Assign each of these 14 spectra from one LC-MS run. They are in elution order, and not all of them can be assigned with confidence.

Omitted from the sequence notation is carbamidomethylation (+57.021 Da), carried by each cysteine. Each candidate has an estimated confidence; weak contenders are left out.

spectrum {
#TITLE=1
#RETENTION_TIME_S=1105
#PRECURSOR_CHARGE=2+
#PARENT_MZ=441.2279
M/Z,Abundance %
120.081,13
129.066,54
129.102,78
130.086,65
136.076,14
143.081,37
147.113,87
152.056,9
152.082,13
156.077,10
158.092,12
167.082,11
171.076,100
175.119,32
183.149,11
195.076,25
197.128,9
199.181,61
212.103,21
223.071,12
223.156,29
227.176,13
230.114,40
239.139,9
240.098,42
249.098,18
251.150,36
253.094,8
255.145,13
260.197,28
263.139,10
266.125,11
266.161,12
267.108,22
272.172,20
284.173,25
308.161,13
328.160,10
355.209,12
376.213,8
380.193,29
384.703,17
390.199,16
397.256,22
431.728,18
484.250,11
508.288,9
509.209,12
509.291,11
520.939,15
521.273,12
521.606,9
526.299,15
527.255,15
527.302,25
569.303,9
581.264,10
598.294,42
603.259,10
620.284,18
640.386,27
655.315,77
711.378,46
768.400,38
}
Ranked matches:
#1 (ac)-QLNEAHK (90%)
Theoretical neutral mass: 880.4403 Da
Precursor mass error: +1.1 ppm
Cleavages seen: 5 of 6
Measured neutral mass: 880.441 Da
Order not shown by the fragments: L2-N3
Assignments: {"129.102": "y1-H2O", "130.086": "y1-NH3", "143.081": "a1", "147.113": "y1", "171.076": "b1", "266.161": "y2-H2O", "284.173": "y2", "355.209": "y3", "380.193": "b3-H2O", "484.250": "y4", "581.264": "b5-NH3", "711.378": "y6"}

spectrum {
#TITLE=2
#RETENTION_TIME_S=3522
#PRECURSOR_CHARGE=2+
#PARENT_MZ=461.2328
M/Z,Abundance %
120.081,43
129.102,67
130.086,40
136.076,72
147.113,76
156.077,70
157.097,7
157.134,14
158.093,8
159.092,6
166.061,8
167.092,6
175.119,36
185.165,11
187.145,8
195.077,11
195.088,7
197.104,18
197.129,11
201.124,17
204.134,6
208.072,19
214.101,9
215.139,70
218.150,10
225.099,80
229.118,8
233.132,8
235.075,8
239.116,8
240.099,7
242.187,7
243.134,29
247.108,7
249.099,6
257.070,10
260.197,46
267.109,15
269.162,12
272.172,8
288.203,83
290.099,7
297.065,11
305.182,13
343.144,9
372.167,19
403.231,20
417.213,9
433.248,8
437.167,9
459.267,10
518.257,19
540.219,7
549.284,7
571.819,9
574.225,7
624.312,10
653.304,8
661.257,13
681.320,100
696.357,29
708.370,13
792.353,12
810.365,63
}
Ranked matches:
#1 HESWLLH (35%)
#2 TLSEDDLK isolated at M+1 (5%)
More than one sequence is compatible with the scan.
Measured neutral mass: 920.451 Da
Assignments for the leading candidate: {"156.077": "y1", "159.092": "W immonium", "239.116": "a2", "249.099": "b2-H2O", "267.109": "b2", "269.162": "y2", "540.219": "b4", "653.304": "b5"}

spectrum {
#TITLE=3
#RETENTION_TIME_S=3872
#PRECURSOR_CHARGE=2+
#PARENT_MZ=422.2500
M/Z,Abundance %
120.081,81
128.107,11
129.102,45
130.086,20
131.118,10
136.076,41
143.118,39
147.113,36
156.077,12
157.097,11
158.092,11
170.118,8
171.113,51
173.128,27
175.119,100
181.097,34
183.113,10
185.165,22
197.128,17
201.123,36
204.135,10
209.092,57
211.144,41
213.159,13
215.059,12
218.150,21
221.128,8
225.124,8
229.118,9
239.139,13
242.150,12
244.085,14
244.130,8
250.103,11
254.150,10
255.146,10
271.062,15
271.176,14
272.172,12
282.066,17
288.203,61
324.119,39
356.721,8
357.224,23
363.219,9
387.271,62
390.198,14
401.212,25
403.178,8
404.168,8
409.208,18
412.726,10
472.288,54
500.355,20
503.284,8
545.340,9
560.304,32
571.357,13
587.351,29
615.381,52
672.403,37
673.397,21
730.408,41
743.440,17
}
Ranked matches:
#1 IGLGLGDAK (99%)
Theoretical neutral mass: 842.4862 Da
Precursor mass error: -0.9 ppm
Cleavages seen: 7 of 8
Measured neutral mass: 842.485 Da
Order not shown by the fragments: G6-D7
Assignments: {"129.102": "y1-H2O", "130.086": "y1-NH3", "143.118": "a2", "147.113": "y1", "171.113": "b2", "201.123": "y2-NH3", "218.150": "y2", "390.198": "y4", "503.284": "y5", "560.304": "y6", "730.408": "y8"}

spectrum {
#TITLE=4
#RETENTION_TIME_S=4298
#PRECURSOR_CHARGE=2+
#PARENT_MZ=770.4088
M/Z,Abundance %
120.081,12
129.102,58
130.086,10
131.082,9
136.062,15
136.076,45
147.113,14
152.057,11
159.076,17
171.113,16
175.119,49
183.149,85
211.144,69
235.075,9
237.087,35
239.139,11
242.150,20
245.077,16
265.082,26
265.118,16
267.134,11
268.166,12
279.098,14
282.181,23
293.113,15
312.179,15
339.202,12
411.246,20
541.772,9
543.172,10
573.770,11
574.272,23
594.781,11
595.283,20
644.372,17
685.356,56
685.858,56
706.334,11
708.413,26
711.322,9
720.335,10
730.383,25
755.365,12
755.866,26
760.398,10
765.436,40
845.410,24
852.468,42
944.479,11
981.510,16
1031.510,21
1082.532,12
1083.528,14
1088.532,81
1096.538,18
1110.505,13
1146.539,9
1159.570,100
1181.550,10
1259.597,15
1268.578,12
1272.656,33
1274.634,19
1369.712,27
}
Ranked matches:
#1 (ac)-KPLAGSVDEQNALR (90%)
Theoretical neutral mass: 1538.8053 Da
Precursor mass error: -1.4 ppm
Cleavages seen: 9 of 13
Measured neutral mass: 1538.803 Da
Order not shown by the fragments: E9-L13
Assignments: {"171.113": "b1", "175.119": "y1", "242.150": "int. LAG", "268.166": "b2", "282.181": "int. PLA", "339.202": "b7-H2O^2", "685.356": "y13^2", "685.858": "y13^2 M+1", "730.383": "y6", "845.410": "y7", "944.479": "y8", "1031.510": "y9", "1088.532": "y10", "1159.570": "y11", "1272.656": "y12", "1369.712": "y13"}

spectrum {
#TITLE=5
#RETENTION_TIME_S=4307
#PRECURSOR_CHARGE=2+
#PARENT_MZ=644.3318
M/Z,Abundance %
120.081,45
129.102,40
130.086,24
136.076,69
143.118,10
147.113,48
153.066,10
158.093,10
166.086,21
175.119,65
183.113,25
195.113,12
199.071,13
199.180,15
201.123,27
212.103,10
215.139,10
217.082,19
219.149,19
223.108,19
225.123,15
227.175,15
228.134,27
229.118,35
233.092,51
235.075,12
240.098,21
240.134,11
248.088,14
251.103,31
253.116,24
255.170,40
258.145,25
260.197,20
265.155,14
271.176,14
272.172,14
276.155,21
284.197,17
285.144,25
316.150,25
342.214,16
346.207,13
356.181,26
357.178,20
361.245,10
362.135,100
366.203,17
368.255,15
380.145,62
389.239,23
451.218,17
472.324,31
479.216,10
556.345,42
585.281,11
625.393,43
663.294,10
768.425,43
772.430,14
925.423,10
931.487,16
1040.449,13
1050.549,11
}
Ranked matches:
#1 GAVEYPDPIAQK (99%)
Theoretical neutral mass: 1286.6507 Da
Precursor mass error: -1.3 ppm
Cleavages seen: 6 of 11
Measured neutral mass: 1286.649 Da
Order not shown by the fragments: G1-V3, P6-D7, P8-I9, A10-Q11
Assignments: {"129.102": "y1-H2O", "130.086": "y1-NH3", "136.076": "Y immonium", "147.113": "y1", "228.134": "b3", "258.145": "y2-NH3", "346.207": "y3", "357.178": "b4", "556.345": "y5", "768.425": "y7", "931.487": "y8"}

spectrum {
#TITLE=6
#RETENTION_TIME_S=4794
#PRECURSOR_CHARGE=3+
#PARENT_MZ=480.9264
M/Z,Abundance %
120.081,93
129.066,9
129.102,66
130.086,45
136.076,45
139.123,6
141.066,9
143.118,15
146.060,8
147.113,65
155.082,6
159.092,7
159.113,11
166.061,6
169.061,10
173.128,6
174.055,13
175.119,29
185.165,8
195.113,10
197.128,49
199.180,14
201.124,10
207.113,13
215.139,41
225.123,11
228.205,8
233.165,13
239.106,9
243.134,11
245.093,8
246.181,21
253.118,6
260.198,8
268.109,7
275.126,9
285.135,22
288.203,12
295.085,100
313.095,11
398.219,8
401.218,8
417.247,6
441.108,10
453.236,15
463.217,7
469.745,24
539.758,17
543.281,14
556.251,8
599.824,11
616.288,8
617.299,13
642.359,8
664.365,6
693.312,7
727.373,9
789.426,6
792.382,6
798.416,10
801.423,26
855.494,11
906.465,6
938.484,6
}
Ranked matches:
#1 ELLFHHEW(kyn)VVK (85%)
Theoretical neutral mass: 1439.7561 Da
Precursor mass error: +0.9 ppm
Cleavages seen: 8 of 10
Measured neutral mass: 1439.757 Da
Order not shown by the fragments: E1-L2, E7-W8
Assignments: {"120.081": "F immonium", "129.102": "y1-H2O", "130.086": "y1-NH3", "147.113": "y1", "159.092": "W immonium", "173.128": "y3^2", "215.139": "a2", "225.123": "b2-H2O", "243.134": "b2", "246.181": "y2", "398.219": "int. LFH", "401.218": "y6^2", "469.745": "y7^2", "539.758": "b8-H2O^2", "543.281": "y8^2", "556.251": "int. HEW(kyn)V", "599.824": "y9^2", "664.365": "y5", "801.423": "y6", "938.484": "y7"}

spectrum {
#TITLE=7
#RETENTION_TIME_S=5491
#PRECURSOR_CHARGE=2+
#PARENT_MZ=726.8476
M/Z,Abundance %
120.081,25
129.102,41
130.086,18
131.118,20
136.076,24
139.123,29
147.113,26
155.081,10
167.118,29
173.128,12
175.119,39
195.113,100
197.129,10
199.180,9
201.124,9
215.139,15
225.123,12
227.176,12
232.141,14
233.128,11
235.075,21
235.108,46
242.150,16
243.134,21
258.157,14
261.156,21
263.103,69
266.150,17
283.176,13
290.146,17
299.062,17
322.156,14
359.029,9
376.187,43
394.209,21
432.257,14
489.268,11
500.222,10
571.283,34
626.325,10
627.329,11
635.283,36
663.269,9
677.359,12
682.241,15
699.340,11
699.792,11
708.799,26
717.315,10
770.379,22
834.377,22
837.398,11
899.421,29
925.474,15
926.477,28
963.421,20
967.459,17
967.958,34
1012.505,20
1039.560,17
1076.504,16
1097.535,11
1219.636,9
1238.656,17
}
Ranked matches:
#1 DFLLEAQPTDM(ox)R isolated at M+1 (99%)
Theoretical neutral mass: 1450.6762 Da
Cleavages seen: 7 of 11
Measured neutral mass: 1451.681 Da (M+1 peak)
Order not shown by the fragments: D1-F2, A6-Q7, P8-D10
Assignments: {"120.081": "F immonium", "175.119": "y1", "235.108": "a2", "258.157": "y2-CH4SO", "263.103": "b2", "322.156": "y2", "376.187": "b3", "489.268": "b4", "571.283": "y5-CH4SO", "635.283": "y5", "699.340": "y6-CH4SO", "770.379": "y7-CH4SO", "834.377": "y7", "899.421": "y8-CH4SO", "963.421": "y8", "1012.505": "y9-CH4SO", "1076.504": "y9"}

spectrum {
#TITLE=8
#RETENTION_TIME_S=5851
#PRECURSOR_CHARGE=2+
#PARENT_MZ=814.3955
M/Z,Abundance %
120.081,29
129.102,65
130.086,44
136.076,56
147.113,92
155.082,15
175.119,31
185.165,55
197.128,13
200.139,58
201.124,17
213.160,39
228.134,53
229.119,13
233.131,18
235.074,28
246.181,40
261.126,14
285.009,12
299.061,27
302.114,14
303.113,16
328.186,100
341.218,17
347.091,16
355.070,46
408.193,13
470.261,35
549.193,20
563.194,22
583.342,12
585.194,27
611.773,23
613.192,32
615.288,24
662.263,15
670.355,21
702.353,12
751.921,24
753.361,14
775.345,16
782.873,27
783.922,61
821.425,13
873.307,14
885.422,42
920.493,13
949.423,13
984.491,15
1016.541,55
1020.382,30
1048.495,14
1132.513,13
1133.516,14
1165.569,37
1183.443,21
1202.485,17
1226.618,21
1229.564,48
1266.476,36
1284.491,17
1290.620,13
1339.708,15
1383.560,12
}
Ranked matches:
#1 VLDAPGGGSVLVM(ox)EHM (60%)
#2 VLDAPGGGSVLVMEHM(ox) (20%)
#3 VLDAPGGGSVLVMEH(ox)M (15%)
The site of the modification is ambiguous.
Measured neutral mass: 1626.776 Da
Assignments for the leading candidate: {"185.165": "a2", "213.160": "b2", "328.186": "b3", "563.194": "y4", "615.288": "y12^2", "662.263": "y5", "775.345": "y6", "1132.513": "y11", "1133.516": "y11 M+1", "1165.569": "y12-CH4SO", "1229.564": "y12"}

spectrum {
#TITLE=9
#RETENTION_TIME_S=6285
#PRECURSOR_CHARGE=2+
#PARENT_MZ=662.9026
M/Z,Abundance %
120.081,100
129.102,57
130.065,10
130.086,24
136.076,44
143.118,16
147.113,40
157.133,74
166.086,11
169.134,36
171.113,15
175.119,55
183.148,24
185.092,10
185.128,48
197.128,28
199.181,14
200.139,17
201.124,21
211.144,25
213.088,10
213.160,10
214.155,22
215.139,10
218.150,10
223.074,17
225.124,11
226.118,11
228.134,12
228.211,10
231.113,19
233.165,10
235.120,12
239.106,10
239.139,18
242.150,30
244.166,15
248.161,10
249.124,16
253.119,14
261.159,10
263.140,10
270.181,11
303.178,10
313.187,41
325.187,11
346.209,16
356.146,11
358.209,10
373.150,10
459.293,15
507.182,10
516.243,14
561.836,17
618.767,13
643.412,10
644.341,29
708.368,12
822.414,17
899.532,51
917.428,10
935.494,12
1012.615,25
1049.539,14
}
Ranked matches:
#1 AIQLGAQALLGAAK (99%)
Theoretical neutral mass: 1323.7874 Da
Precursor mass error: +2.4 ppm
Cleavages seen: 8 of 13
Measured neutral mass: 1323.791 Da
Order not shown by the fragments: A1-I2, G5-Q7, A8-L9, G11-A12
Assignments: {"129.102": "y1-H2O", "130.086": "y1-NH3", "147.113": "y1", "157.133": "a2", "185.128": "b2", "200.139": "y2-H2O", "201.124": "y2-NH3", "218.150": "y2", "242.150": "int. LGA", "313.187": "b3", "346.209": "y4", "459.293": "y5", "643.412": "y7", "899.532": "y10", "1012.615": "y11"}

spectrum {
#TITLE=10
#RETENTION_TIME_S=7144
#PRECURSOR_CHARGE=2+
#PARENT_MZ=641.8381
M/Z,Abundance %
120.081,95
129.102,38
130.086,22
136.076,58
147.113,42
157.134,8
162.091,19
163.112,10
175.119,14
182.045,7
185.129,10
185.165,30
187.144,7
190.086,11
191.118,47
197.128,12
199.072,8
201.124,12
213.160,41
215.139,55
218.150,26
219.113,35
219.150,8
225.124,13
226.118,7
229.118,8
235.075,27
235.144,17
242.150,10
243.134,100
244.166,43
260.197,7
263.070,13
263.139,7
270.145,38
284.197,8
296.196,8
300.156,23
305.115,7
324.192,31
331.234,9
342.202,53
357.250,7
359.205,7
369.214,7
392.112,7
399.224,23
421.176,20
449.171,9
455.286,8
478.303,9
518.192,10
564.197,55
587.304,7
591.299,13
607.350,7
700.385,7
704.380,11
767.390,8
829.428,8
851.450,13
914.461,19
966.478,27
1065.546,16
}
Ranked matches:
#1 (ac)-NLVFSDGYVVK (30%)
Measured neutral mass: 1281.662 Da
Assignments: {"120.081": "F immonium", "129.102": "y1-H2O", "130.086": "y1-NH3", "136.076": "Y immonium", "147.113": "y1", "242.150": "a2", "270.145": "b2", "369.214": "b3", "767.390": "y7", "914.461": "y8"}

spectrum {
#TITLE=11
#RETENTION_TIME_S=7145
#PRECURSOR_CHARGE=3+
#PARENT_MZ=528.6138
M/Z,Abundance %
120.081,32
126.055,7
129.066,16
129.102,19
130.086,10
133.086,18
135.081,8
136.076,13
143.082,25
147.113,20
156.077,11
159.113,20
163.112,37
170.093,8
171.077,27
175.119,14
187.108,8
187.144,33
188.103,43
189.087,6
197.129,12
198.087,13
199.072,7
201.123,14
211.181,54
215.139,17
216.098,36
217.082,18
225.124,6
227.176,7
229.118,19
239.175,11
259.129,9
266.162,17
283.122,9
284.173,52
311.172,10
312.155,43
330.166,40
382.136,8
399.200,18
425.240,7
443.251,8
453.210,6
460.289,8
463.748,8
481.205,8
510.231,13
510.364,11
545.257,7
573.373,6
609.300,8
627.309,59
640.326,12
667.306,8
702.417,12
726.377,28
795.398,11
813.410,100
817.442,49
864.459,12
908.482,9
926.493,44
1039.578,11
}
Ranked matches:
#1 NTIDTLLSVVEDHK (99%)
Theoretical neutral mass: 1582.8203 Da
Precursor mass error: -0.4 ppm
Cleavages seen: 9 of 13
Measured neutral mass: 1582.820 Da
Order not shown by the fragments: N1-T2, I3-T5, V10-E11
Assignments: {"129.102": "y1-H2O", "130.086": "y1-NH3", "147.113": "y1", "159.113": "int. SV-CO", "187.108": "int. SV", "187.144": "int. TI-CO", "188.103": "a2", "189.087": "int. DT-CO", "197.129": "int. TI-H2O", "198.087": "b2-H2O", "199.072": "b2-NH3", "201.123": "int. LS", "215.139": "int. TI", "216.098": "b2", "217.082": "int. DT", "227.176": "int. LL", "229.118": "int. ID", "266.162": "y2-H2O", "284.173": "y2", "311.172": "b3-H2O", "312.155": "b3-NH3", "330.166": "int. TID", "382.136": "int. EDH", "399.200": "y3", "443.251": "int. IDTL", "463.748": "y8^2", "481.205": "int. VEDH", "510.231": "y4-H2O", "545.257": "b5", "609.300": "y5-H2O", "627.309": "y5", "640.326": "b6-H2O", "726.377": "y6", "795.398": "y7-H2O", "813.410": "y7", "908.482": "y8-H2O", "926.493": "y8", "1039.578": "y9"}

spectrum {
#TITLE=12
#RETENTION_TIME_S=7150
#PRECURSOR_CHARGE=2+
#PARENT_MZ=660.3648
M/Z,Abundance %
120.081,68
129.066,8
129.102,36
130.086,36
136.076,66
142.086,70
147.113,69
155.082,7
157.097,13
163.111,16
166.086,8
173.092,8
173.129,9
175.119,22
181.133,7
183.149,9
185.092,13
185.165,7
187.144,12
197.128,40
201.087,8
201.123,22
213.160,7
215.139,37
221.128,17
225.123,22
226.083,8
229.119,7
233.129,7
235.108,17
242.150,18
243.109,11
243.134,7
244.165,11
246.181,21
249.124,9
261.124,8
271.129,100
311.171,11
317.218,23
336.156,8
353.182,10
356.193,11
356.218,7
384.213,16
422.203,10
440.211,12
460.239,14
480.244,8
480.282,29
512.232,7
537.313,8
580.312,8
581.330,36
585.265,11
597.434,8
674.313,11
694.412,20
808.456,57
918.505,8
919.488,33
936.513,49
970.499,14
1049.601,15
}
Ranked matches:
#1 (ac)-VEIQNLTYAVK (90%)
Theoretical neutral mass: 1318.7133 Da
Precursor mass error: +1.3 ppm
Cleavages seen: 10 of 10
Measured neutral mass: 1318.715 Da
Order not shown by the fragments: none
Assignments: {"129.102": "y1-H2O", "130.086": "y1-NH3", "136.076": "Y immonium", "142.086": "b1", "147.113": "y1", "187.144": "int. LT-CO", "197.128": "int. LT-H2O", "215.139": "int. LT", "235.108": "int. YA", "242.150": "int. IQ", "243.109": "int. QN", "243.134": "a2", "246.181": "y2", "271.129": "b2", "317.218": "y3", "336.156": "int. TYA", "356.193": "int. IQN", "356.218": "a3", "384.213": "b3", "480.282": "y4", "581.330": "y5", "694.412": "y6", "808.456": "y7", "918.505": "y8-H2O", "919.488": "y8-NH3", "936.513": "y8", "1049.601": "y9"}

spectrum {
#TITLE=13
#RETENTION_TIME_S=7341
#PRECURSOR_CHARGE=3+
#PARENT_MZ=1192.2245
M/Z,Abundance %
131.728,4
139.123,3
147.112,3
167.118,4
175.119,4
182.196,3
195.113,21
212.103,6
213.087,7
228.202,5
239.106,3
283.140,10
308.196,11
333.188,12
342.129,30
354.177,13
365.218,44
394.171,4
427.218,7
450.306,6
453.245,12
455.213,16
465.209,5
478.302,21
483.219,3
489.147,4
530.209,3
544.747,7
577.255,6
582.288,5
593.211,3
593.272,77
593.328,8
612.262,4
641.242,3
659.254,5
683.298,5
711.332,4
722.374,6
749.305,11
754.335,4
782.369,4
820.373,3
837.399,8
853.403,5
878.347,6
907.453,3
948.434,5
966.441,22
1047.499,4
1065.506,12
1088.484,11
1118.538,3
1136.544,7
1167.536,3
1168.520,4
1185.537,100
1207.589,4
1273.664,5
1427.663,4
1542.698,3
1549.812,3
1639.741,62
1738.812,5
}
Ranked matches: not identified
Measured neutral mass: 3573.652 Da

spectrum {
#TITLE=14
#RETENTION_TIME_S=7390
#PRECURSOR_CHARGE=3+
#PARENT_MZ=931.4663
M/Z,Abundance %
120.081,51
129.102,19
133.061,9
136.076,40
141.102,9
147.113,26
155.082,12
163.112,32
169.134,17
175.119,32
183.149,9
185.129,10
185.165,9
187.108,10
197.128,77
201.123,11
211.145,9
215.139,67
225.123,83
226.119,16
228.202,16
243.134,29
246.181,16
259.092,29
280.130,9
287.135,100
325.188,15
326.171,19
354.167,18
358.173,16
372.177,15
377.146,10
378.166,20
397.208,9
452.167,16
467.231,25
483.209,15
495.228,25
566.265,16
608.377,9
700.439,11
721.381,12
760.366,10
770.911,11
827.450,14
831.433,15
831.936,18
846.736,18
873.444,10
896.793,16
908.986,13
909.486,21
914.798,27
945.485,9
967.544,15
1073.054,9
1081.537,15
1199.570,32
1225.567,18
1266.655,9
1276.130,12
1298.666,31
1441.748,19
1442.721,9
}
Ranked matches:
#1 (ac)-SLEEFNDVYLVTHLM(ox)GADLNNIVK (35%)
Measured neutral mass: 2791.377 Da
Assignments: {"120.081": "F immonium", "129.102": "y1-H2O", "136.076": "Y immonium", "147.113": "y1", "215.139": "a2", "225.123": "b2-H2O", "243.134": "b2", "246.181": "y2", "354.167": "b3-H2O", "372.177": "b3", "377.146": "int. FND", "378.166": "int. DVY", "483.209": "b4-H2O", "700.439": "y6", "721.381": "y13^2", "770.911": "y14^2", "827.450": "y15^2", "908.986": "y16^2", "909.486": "y16^2 M+1", "1073.054": "y19^2", "1441.748": "y13"}

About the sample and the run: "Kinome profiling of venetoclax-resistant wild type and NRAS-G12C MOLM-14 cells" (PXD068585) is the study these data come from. Organism(s): Homo sapiens. The study asks how acute myeloid leukemia cells become resistant to venetoclax and gilteritinib, with RAS pathway stimulation as the suspected cause. Kinome profiling by multiplexed kinase inhibitor bead enrichment compared MOLM-14 cells with wild type or G12C-mutant NRAS, either treatment-naive or venetoclax resistant. Experimental condition: strain: MOLM-14; material: cells; genotype: NRAS G12C; extract: multiplexed kinase inhibitor bead enrichment. Digestion protease: trypsin. Precursors were fragmented using HCD; instrument: Q Exactive HF.